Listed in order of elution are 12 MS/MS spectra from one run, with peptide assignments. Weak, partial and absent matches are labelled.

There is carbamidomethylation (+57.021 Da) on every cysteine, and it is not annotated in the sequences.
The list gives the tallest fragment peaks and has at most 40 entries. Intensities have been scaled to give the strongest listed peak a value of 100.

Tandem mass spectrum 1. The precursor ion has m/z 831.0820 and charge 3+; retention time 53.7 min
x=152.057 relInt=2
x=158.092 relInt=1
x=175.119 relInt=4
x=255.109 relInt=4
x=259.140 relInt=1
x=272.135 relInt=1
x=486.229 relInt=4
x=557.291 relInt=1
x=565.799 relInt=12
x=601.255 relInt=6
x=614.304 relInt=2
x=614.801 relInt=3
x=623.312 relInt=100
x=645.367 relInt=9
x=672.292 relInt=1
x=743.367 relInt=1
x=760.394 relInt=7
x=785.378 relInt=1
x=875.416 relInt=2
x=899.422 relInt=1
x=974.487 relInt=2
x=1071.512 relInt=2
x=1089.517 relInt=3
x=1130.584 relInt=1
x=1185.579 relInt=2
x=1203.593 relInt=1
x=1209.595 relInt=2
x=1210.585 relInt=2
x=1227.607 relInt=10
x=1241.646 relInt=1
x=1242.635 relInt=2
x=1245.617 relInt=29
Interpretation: no reliable match

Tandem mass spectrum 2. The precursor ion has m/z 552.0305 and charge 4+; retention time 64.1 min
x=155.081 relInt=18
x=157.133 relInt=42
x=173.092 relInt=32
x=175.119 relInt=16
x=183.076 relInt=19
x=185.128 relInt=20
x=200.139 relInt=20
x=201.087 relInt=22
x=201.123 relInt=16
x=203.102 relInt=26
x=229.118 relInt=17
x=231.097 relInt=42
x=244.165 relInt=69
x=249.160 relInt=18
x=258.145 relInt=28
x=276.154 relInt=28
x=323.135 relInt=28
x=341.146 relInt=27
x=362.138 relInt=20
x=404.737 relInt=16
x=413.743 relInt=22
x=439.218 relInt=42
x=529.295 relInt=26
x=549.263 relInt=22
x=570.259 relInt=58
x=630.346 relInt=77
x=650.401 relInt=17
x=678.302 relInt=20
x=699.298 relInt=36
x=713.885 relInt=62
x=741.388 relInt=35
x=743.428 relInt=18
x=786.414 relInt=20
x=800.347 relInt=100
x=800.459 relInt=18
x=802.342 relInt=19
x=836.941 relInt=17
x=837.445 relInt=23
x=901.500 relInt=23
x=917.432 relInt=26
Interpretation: no peptide assigned
Part of the spectrum fits: AKLAQGDGITEMYEK (3+), giving b2 200.139, y2 276.154, y3 439.218, y4 570.259, y5 699.298, b8 741.388, y6 800.347

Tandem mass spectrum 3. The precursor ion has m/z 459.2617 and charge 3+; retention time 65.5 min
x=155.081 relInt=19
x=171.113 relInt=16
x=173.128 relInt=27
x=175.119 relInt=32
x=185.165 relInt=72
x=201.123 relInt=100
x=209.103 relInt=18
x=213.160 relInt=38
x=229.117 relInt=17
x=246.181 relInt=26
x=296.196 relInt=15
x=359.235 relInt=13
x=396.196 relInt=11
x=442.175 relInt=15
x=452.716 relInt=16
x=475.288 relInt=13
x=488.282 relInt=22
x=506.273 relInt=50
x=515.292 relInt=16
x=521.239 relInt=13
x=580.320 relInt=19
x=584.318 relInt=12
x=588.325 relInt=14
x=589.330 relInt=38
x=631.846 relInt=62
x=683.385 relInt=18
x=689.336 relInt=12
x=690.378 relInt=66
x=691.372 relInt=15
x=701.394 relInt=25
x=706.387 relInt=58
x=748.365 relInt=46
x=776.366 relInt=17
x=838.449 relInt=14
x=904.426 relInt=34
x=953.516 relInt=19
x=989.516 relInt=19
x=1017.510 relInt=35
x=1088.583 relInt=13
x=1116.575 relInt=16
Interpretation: LSQQRFEQLVK, probability 65% / something else, probability 35%
Explained peaks:
x=155.081 relInt=19 label=n/a
x=171.113 relInt=16 label=n/a
x=173.128 relInt=27 label=a2
x=175.119 relInt=32 label=n/a
x=185.165 relInt=72 label=n/a
x=201.123 relInt=100 label=b2
x=209.103 relInt=18 label=n/a
x=213.160 relInt=38 label=n/a
x=229.117 relInt=17 label=n/a
x=246.181 relInt=26 label=y2
x=296.196 relInt=15 label=n/a
x=359.235 relInt=13 label=n/a
x=396.196 relInt=11 label=n/a
x=442.175 relInt=15 label=n/a
x=452.716 relInt=16 label=n/a
x=475.288 relInt=13 label=n/a
x=488.282 relInt=22 label=n/a
x=506.273 relInt=50 label=n/a
x=515.292 relInt=16 label=y8-H2O++
x=521.239 relInt=13 label=n/a
x=580.320 relInt=19 label=n/a
x=584.318 relInt=12 label=n/a
x=588.325 relInt=14 label=y9++
x=589.330 relInt=38 label=n/a
x=631.846 relInt=62 label=y10++
x=683.385 relInt=18 label=n/a
x=689.336 relInt=12 label=n/a
x=690.378 relInt=66 label=n/a
x=691.372 relInt=15 label=n/a
x=701.394 relInt=25 label=n/a
x=706.387 relInt=58 label=n/a
x=748.365 relInt=46 label=n/a
x=776.366 relInt=17 label=n/a
x=838.449 relInt=14 label=n/a
x=904.426 relInt=34 label=n/a
x=953.516 relInt=19 label=n/a
x=989.516 relInt=19 label=a8
x=1017.510 relInt=35 label=b8
x=1088.583 relInt=13 label=n/a
x=1116.575 relInt=16 label=n/a

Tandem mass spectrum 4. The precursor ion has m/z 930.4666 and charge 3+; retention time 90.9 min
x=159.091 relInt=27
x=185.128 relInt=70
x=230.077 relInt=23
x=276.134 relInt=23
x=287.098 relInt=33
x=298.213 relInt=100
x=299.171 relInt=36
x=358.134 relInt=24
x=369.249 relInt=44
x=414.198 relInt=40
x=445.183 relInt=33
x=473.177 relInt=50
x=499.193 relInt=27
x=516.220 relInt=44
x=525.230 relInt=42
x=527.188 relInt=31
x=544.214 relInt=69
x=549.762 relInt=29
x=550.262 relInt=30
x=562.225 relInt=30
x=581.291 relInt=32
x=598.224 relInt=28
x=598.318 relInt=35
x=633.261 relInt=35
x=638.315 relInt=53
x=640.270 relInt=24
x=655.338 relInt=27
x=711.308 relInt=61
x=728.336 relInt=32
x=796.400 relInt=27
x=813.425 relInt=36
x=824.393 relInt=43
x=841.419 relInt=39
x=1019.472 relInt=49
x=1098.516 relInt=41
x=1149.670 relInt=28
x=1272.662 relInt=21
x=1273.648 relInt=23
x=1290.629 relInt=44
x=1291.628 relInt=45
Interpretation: unidentified

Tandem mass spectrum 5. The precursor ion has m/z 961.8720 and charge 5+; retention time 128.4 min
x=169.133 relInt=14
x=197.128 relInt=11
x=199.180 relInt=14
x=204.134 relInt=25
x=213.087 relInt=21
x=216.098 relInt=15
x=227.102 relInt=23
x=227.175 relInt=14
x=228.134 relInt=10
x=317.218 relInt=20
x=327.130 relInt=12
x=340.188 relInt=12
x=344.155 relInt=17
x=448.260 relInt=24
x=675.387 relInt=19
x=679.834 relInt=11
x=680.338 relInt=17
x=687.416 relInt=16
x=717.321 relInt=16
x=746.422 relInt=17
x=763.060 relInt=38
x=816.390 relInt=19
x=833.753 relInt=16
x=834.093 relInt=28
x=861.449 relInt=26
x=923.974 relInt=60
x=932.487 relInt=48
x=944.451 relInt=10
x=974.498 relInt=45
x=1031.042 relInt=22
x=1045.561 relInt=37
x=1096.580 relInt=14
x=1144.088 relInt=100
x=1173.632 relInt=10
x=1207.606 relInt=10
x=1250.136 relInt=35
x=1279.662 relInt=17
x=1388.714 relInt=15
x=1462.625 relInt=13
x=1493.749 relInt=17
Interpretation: no peptide assigned
Part of the spectrum fits: ILEGFKPEYESTVSQQLADAGAVMLGK (3+), giving y2 204.134, b2 227.175, y3 317.218, y4 448.260, y7 675.387, y8 746.422, y9 861.449, y10 932.487, y12 1173.632, y14 1388.714, b13 1493.749

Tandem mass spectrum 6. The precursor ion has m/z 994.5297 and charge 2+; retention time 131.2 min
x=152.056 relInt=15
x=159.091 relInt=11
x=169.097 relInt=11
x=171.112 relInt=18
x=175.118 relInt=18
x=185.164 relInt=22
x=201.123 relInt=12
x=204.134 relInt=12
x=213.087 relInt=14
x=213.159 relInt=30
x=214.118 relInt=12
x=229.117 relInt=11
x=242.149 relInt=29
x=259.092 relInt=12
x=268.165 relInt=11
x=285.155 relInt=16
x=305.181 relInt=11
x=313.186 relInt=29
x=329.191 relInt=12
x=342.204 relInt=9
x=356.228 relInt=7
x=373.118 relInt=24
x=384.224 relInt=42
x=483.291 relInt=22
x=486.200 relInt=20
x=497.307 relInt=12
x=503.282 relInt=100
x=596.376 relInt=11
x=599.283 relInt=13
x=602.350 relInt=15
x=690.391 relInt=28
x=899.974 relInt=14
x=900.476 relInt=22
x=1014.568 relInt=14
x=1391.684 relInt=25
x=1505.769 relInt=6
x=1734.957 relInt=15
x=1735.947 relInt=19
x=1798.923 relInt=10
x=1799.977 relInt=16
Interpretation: AVAAAVLGDGNAVEFVPTTGK with an M+1 precursor, probability 90%
Elemental formula: C88H143N23O29
Explained peaks:
x=152.056 relInt=15 label=n/a
x=159.091 relInt=11 label=n/a
x=169.097 relInt=11 label=n/a
x=171.112 relInt=18 label=b2
x=175.118 relInt=18 label=n/a
x=185.164 relInt=22 label=int(VL-CO)
x=201.123 relInt=12 label=int(VE-CO)
x=204.134 relInt=12 label=y2
x=213.087 relInt=14 label=n/a
x=213.159 relInt=30 label=int(VL)
x=214.118 relInt=12 label=int(AAA)
x=229.117 relInt=11 label=int(VE)
x=242.149 relInt=29 label=b3
x=259.092 relInt=12 label=n/a
x=268.165 relInt=11 label=n/a
x=285.155 relInt=16 label=int(NAV)
x=305.181 relInt=11 label=y3
x=313.186 relInt=29 label=b4
x=329.191 relInt=12 label=n/a
x=342.204 relInt=9 label=n/a
x=356.228 relInt=7 label=a5
x=373.118 relInt=24 label=n/a
x=384.224 relInt=42 label=b5
x=483.291 relInt=22 label=b6
x=486.200 relInt=20 label=n/a
x=497.307 relInt=12 label=n/a
x=503.282 relInt=100 label=y5
x=596.376 relInt=11 label=b7
x=599.283 relInt=13 label=n/a
x=602.350 relInt=15 label=y6
x=690.391 relInt=28 label=n/a
x=899.974 relInt=14 label=y19-H2O++
x=900.476 relInt=22 label=y19-H2O++ 13C
x=1014.568 relInt=14 label=n/a
x=1391.684 relInt=25 label=y14
x=1505.769 relInt=6 label=n/a
x=1734.957 relInt=15 label=n/a
x=1735.947 relInt=19 label=n/a
x=1798.923 relInt=10 label=y19-H2O
x=1799.977 relInt=16 label=n/a

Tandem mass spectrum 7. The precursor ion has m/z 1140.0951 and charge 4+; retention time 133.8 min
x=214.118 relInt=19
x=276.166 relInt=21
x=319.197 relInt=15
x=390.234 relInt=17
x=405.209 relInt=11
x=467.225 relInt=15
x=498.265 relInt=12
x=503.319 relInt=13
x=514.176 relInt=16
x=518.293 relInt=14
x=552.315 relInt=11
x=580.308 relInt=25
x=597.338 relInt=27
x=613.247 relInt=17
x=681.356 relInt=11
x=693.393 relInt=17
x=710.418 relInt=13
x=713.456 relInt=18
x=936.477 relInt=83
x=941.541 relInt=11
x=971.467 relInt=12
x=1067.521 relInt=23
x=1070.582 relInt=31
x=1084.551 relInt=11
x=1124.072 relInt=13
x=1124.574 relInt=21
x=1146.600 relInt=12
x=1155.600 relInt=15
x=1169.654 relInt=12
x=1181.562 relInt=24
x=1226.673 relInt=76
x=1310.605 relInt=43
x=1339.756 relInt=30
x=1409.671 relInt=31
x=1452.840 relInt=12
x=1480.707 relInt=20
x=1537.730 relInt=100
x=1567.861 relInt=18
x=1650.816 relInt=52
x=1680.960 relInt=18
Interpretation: no confident match

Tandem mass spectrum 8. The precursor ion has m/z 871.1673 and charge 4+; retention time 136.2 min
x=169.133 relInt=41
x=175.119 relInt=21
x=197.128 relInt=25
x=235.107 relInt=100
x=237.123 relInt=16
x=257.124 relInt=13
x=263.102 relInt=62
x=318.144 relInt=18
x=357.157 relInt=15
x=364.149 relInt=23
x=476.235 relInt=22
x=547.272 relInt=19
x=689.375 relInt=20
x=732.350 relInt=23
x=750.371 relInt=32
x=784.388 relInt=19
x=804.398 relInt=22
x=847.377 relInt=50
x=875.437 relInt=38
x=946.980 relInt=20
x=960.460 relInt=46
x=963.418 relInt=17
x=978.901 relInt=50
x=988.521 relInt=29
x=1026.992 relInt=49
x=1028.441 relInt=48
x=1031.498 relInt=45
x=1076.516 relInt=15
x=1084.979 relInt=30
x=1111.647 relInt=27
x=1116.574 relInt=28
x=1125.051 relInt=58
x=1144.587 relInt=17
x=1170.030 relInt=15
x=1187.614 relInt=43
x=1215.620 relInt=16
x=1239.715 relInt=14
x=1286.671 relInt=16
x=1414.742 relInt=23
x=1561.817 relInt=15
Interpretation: no confident match
Part of the spectrum fits: DFTPVCTTEFGAVAQLADEWAKR (3+), giving y1 175.119, b2 263.102, b3 364.149, y5 689.375, y6 804.398, y7 875.437, y8 988.521, y9 1116.574, y10 1187.614, y13 1414.742, y14 1561.817

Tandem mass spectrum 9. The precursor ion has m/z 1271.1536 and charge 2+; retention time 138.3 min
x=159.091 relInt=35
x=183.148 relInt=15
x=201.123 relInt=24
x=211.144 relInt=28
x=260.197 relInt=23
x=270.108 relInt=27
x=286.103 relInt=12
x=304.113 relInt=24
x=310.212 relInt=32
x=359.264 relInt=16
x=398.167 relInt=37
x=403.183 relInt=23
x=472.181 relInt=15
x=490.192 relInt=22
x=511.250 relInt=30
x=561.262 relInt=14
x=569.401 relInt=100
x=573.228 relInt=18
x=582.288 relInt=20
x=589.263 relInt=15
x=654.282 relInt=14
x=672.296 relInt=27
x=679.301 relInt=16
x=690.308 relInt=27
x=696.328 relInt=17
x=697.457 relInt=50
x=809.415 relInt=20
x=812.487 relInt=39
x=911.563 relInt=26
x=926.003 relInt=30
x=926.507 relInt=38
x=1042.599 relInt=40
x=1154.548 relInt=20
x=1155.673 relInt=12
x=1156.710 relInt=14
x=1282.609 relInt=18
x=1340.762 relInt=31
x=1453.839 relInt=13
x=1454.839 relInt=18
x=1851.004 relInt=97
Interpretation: no reliable match
Part of the spectrum fits: VTSDWTPGDQLANLMVDGAPLVLK (2+), giving b2 201.123, y2 260.197, y3 359.264, b4 403.183, y5 569.401, b5 589.263, b6 690.308, y7 697.457, y8 812.487, y10 1042.599, y11 1155.673, y13 1340.762, y14 1453.839, y18 1851.004

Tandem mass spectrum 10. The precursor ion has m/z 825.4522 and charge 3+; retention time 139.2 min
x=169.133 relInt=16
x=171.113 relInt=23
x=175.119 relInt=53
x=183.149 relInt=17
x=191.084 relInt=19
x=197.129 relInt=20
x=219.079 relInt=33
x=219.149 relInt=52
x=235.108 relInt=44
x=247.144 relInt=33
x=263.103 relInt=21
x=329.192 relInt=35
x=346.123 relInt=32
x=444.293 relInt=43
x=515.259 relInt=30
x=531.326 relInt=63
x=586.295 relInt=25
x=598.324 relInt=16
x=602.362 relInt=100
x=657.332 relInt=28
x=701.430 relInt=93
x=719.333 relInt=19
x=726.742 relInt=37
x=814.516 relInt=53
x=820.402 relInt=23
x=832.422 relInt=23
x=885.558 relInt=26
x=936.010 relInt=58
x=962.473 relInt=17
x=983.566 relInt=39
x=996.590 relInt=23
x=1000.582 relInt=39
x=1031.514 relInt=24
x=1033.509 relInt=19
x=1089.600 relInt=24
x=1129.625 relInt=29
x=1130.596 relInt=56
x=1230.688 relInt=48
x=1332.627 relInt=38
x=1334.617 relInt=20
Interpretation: FVEAGKLDGAAAITEDALVASGLVR with an M+1 precursor, probability 90%
Elemental formula: C109H181N29O36
Explained peaks:
x=169.133 relInt=16 label=n/a
x=171.113 relInt=23 label=int(VA)
x=175.119 relInt=53 label=y1
x=183.149 relInt=17 label=n/a
x=191.084 relInt=19 label=n/a
x=197.129 relInt=20 label=n/a
x=219.079 relInt=33 label=n/a
x=219.149 relInt=52 label=a2
x=235.108 relInt=44 label=n/a
x=247.144 relInt=33 label=b2
x=263.103 relInt=21 label=n/a
x=329.192 relInt=35 label=n/a
x=346.123 relInt=32 label=int(TED)
x=444.293 relInt=43 label=y4
x=515.259 relInt=30 label=n/a
x=531.326 relInt=63 label=y5
x=586.295 relInt=25 label=n/a
x=598.324 relInt=16 label=n/a
x=602.362 relInt=100 label=y6
x=657.332 relInt=28 label=n/a
x=701.430 relInt=93 label=y7
x=719.333 relInt=19 label=n/a
x=726.742 relInt=37 label=n/a
x=814.516 relInt=53 label=y8
x=820.402 relInt=23 label=n/a
x=832.422 relInt=23 label=n/a
x=885.558 relInt=26 label=y9
x=936.010 relInt=58 label=n/a
x=962.473 relInt=17 label=n/a
x=983.566 relInt=39 label=n/a
x=996.590 relInt=23 label=n/a
x=1000.582 relInt=39 label=y10
x=1031.514 relInt=24 label=n/a
x=1033.509 relInt=19 label=n/a
x=1089.600 relInt=24 label=n/a
x=1129.625 relInt=29 label=y11
x=1130.596 relInt=56 label=b12
x=1230.688 relInt=48 label=n/a
x=1332.627 relInt=38 label=n/a
x=1334.617 relInt=20 label=n/a

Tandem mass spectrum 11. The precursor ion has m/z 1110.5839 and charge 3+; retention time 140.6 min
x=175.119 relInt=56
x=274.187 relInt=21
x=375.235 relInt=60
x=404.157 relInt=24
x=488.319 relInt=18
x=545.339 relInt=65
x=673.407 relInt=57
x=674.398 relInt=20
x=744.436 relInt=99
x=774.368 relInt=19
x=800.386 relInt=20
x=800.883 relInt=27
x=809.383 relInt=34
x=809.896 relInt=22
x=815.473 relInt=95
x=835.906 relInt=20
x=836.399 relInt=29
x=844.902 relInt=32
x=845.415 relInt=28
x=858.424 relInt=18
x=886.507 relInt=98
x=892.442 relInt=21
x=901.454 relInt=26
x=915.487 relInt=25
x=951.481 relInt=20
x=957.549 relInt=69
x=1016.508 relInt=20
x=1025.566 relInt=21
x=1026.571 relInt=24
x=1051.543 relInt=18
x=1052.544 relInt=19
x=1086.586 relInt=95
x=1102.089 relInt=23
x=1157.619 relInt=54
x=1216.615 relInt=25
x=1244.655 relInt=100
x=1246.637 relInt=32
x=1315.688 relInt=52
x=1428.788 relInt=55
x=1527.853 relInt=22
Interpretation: VGLFGANGRMGRVLVEALDLSDDAQLSVATVR, probability 75% / something else, probability 25%
Explained peaks:
x=175.119 relInt=56 label=y1
x=274.187 relInt=21 label=y2
x=375.235 relInt=60 label=y3
x=404.157 relInt=24 label=n/a
x=488.319 relInt=18 label=n/a
x=545.339 relInt=65 label=y5
x=673.407 relInt=57 label=n/a
x=674.398 relInt=20 label=n/a
x=744.436 relInt=99 label=n/a
x=774.368 relInt=19 label=n/a
x=800.386 relInt=20 label=n/a
x=800.883 relInt=27 label=n/a
x=809.383 relInt=34 label=n/a
x=809.896 relInt=22 label=n/a
x=815.473 relInt=95 label=n/a
x=835.906 relInt=20 label=n/a
x=836.399 relInt=29 label=n/a
x=844.902 relInt=32 label=n/a
x=845.415 relInt=28 label=n/a
x=858.424 relInt=18 label=n/a
x=886.507 relInt=98 label=n/a
x=892.442 relInt=21 label=n/a
x=901.454 relInt=26 label=n/a
x=915.487 relInt=25 label=n/a
x=951.481 relInt=20 label=y18++
x=957.549 relInt=69 label=n/a
x=1016.508 relInt=20 label=n/a
x=1025.566 relInt=21 label=n/a
x=1026.571 relInt=24 label=n/a
x=1051.543 relInt=18 label=n/a
x=1052.544 relInt=19 label=n/a
x=1086.586 relInt=95 label=n/a
x=1102.089 relInt=23 label=n/a
x=1157.619 relInt=54 label=n/a
x=1216.615 relInt=25 label=n/a
x=1244.655 relInt=100 label=n/a
x=1246.637 relInt=32 label=n/a
x=1315.688 relInt=52 label=b13
x=1428.788 relInt=55 label=b14
x=1527.853 relInt=22 label=b15

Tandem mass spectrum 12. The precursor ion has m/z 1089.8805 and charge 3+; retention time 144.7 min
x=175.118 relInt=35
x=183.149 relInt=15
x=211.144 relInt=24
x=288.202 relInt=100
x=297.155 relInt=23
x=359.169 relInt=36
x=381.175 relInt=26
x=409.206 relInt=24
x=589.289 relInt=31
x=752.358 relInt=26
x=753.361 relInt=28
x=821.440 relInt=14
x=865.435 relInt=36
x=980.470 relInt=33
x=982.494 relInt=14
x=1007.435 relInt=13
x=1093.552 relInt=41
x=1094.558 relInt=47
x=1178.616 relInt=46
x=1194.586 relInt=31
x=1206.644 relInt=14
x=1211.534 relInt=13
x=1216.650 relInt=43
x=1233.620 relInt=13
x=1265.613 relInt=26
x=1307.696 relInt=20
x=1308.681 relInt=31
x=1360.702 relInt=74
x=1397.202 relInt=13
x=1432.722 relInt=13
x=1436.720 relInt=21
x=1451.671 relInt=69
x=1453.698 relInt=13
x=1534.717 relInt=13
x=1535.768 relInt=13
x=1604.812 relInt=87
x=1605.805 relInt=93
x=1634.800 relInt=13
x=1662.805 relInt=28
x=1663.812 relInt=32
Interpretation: no confident match
Part of the spectrum fits: MAGLEAEIHELAGEPFNVGSPAQVGEILFDK (3+), giving y3 409.206, y7 821.440, b11 1194.586, y11 1216.650, b12 1265.613, y13 1360.702

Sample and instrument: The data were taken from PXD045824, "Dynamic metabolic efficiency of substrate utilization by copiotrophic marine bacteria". Species in the dataset: Alteromonas macleodii and Ruegeria pomeroyi DSS-3. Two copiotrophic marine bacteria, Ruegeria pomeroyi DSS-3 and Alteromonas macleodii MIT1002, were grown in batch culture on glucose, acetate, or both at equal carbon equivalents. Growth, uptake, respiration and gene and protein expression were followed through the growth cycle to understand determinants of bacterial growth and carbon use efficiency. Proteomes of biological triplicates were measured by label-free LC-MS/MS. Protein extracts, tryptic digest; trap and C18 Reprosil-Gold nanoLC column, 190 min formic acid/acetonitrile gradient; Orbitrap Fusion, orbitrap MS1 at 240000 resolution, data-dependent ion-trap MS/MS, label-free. Sample conditions: strain: DSS-3; material: cells; medium: glucose + acetate. Peptides were generated by digestion with trypsin. Spectra were acquired on Orbitrap Fusion.